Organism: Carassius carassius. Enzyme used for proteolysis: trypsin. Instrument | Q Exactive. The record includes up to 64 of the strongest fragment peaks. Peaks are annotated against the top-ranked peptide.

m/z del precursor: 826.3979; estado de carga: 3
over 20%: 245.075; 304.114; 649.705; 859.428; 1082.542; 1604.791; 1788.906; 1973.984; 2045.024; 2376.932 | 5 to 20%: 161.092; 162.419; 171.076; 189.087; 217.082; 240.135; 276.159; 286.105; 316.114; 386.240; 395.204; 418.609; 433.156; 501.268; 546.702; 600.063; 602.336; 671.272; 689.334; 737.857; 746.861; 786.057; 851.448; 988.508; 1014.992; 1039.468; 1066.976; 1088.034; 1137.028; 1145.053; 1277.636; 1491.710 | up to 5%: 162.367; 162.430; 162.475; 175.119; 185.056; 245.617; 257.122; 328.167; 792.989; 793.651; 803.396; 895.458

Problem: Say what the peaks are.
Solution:
a2	161.092
b2-H2O	171.076
b2	189.087
internal TD	217.082
internal DE	245.075
internal AGQ	257.122
y2	276.159
b3-H2O	286.105
b3	304.114
internal DEA	316.114
y3-H2O	386.240
b4	433.156
b7-H2O	671.272
y12^2+	689.334
y9	1082.542
y21^2+	1145.053
y13	1491.710
y14	1604.791
y16	1788.906
y18	1973.984
y19	2045.024

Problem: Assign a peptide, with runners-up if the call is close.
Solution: STDEAGQALLNTGHYASEEVKEK
Reliability: 99%
Alternative assignments: none

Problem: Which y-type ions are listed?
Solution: y2, y9, y12, y13, y14, y16, y18, y19 and y21.

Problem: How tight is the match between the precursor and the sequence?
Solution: The error is 0.0 ppm, given a calculated m/z of 826.3979.